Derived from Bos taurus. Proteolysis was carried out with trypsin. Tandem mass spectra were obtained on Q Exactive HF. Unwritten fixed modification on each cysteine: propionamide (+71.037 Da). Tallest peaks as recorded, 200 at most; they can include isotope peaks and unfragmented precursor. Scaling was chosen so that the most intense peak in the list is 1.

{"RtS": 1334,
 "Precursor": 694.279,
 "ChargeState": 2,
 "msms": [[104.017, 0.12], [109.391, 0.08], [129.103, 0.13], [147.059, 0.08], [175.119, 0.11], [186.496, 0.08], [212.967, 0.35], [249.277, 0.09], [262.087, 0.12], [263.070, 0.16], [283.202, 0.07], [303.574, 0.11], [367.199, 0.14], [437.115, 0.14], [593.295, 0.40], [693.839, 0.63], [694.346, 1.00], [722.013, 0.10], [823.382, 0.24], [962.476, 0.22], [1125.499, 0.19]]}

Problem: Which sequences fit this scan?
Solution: M(+15.99)DCQETPEGYK
Est. probability: 0.99

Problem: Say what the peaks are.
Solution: 129.103 is y1-H2O; 263.070 is b2; 367.199 is y3; 437.115 is b3; 593.295 is y5; 823.382 is y7; 1125.499 is y9

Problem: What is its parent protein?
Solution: Filamin B (FLNB, E1BKX7), residues 2460 to 2470.

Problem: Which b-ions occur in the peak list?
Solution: b2 and b3.

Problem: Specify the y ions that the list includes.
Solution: y3, y5, y7 and y9.